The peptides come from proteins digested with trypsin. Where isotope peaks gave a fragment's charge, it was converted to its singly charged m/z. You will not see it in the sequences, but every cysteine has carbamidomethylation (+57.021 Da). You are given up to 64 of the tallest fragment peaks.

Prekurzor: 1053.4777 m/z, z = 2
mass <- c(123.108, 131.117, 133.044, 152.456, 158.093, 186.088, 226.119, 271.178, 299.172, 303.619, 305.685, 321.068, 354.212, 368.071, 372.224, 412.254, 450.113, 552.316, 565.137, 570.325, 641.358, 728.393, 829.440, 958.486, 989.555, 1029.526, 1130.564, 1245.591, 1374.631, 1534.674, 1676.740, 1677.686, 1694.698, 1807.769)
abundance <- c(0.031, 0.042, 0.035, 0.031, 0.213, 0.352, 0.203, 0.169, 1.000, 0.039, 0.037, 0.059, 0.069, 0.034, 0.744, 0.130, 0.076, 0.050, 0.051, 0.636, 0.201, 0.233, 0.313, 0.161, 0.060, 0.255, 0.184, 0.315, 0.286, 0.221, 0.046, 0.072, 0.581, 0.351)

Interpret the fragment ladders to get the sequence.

The precursor ion (m/z 1053.4777, charge 2+) has a neutral mass of 2104.941 Da.

From the C-terminus, the y series, with water plus one proton (19.018) as its origin:
y 372.224: +353.206 = a gap that this step does not resolve
y 570.325: +198.101 = a gap that may be P + T (this step gives no order)
y 641.358: +71.033 = A
y 728.393: +87.035 = S
y 829.440: +101.047 = T
y 958.486: +129.046 = E
y 1029.526: +71.040 = A
y 1130.564: +101.038 = T
y 1245.591: +115.027 = D
y 1374.631: +129.040 = E
y 1534.674: +160.043 = C(+57.02)
y 1694.698: +160.024 = C(+57.02)
y 1807.769: +113.071 = L/I
Delta (MH+ - last y): 298.18 = a gap that this step does not resolve

With a proton (1.007) as the starting point, the b ladder from the N-terminus reads:
b2 186.088: +185.081 = a gap that may be A + N, or G + Q (this step gives no order)
b3 299.172: +113.084 = L/I
b4 412.254: +113.082 = L/I

Putting the steps together: (185.081 Da)LLCCEDTAETSA(198.101 Da)(353.206 Da). This is not a full sequence. L stands for leucine or isoleucine, which have the same mass.

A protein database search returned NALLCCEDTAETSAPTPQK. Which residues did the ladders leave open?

Gap 185.081 -> NA (185.080)
Gap 198.101 -> PT (198.100)
Gap 353.206 -> PQK (353.206)
The whole peptide comes to 2104.941 Da, against 2104.941 measured.

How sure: confident
Assigned peaks: 133.044 [immonium C(cam)] | 158.093 [a2] | 186.088 [b2] | 226.119 [internal PQ] | 271.178 [a3] | 299.172 [b3] | 321.068 [internal CC] | 354.212 [y3-H2O] | 372.224 [y3] | 412.254 [b4] | 450.113 [internal CCE] | 552.316 [y5-H2O] | 565.137 [internal CCED] | 570.325 [y5] | 641.358 [y6] | 728.393 [y7] | 829.440 [y8] | 958.486 [y9] | 1029.526 [y10] | 1130.564 [y11] | 1245.591 [y12] | 1374.631 [y13] | 1534.674 [y14] | 1677.686 [y15-NH3] | 1694.698 [y15] | 1807.769 [y16]